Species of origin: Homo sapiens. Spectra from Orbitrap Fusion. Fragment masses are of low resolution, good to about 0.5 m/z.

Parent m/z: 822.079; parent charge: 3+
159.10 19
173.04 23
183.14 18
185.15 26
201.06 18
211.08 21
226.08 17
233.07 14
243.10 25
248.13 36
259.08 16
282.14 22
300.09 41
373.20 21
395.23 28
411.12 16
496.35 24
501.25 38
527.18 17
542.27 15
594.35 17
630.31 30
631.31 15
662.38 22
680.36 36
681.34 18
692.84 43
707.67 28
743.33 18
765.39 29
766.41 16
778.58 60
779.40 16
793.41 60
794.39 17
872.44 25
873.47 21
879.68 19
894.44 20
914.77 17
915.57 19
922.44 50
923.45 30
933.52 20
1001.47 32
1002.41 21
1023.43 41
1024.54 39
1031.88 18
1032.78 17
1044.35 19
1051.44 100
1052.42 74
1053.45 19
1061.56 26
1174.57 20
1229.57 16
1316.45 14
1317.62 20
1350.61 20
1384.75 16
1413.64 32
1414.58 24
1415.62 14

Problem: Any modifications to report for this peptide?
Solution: Affirmative: a heavy SILAC label on R1 and a heavy SILAC label on K21.

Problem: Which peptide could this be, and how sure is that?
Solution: R[Label:13C(6)15N(4)]IDTPSLEEPSDLEELEQFAK[Label:13C(6)15N(2)]
Conf.: very strong, 99%

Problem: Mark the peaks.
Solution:
mz,ion
226.08,y2
373.20,y3
395.23,b3
496.35,b4
501.25,y4
630.31,y5
631.31,y5 isotope
662.38,b6-H2O
680.36,b6
681.34,b6 isotope
707.67,y12 2+
743.33,y6
765.39,a7
793.41,b7
794.39,b7 isotope
872.44,y7
894.44,a8
922.44,b8
923.45,b8 isotope
1001.47,y8
1002.41,y8 isotope
1051.44,b9
1052.42,b9 isotope
1229.57,y10
1350.61,b12
1413.64,y12
1414.58,y12 isotope

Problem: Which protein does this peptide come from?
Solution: POU domain, class 2, transcription factor 1 (POU2F1, P14859), residues 273 to 293.

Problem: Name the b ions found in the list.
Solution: b3, b4, b6, b7, b8, b9 and b12.

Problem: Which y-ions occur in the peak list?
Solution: y2, y3, y4, y5, y6, y7, y8, y10 and y12.

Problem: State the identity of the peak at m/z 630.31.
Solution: The m/z 630.31 peak is y5, meaning the last 5 residues (EQFAK), charge 1+.